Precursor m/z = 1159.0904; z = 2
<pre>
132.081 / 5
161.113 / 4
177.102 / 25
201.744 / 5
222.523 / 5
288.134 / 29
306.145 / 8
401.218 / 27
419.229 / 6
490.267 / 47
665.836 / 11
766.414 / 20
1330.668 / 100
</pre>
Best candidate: [+57.0215]-FTLAVSPVDPPGTPDYIDVTR
Confidence in the match: less likely
Precursor neutral mass: 2316.166 Da
Annotation: y6 766.414, y12 1330.668, y12++ 665.836, b2 +[+57.0215]-FT 306.145, b3 +L 419.229, b4 +A 490.267, b2-H2O 288.134, b3-H2O 401.218, a1 177.102

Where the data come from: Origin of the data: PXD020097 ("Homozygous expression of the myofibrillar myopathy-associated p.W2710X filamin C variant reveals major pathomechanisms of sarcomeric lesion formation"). Sampled organism(s): Mus musculus. Recorded for this sample: material: soleus muscle fiber sarcoplasm, laser-microdissected; extract: tryptic digest. The digestion used trypsin. The spectra were recorded on Q Exactive.